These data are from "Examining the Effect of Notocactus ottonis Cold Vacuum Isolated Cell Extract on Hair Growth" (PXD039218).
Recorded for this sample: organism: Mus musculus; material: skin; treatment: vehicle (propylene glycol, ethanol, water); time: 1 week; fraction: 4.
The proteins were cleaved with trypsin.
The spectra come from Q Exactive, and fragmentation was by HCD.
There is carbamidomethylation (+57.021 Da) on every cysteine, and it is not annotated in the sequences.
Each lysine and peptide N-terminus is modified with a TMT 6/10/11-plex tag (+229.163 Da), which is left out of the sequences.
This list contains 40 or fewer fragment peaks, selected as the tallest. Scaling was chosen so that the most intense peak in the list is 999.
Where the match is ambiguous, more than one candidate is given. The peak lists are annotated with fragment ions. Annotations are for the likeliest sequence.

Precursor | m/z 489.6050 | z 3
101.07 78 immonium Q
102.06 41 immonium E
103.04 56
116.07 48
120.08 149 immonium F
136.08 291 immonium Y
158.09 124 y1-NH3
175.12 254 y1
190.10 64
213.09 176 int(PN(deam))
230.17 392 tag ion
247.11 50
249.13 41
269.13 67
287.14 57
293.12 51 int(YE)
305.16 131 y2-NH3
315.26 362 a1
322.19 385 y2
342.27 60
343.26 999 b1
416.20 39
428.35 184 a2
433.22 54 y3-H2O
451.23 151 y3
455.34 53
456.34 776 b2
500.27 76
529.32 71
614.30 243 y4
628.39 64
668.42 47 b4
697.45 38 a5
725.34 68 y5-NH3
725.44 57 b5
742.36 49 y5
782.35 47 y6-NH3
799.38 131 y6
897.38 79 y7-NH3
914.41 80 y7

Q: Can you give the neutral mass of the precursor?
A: 1465.793 Da, where the mass equals 3 times (m/z − 1.00728).

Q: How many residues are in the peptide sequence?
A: 10 residues long.

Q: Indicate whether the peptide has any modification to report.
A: Yes, list deamidation on N4.

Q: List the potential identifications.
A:
  LIPN(deam)GQYEFR - confident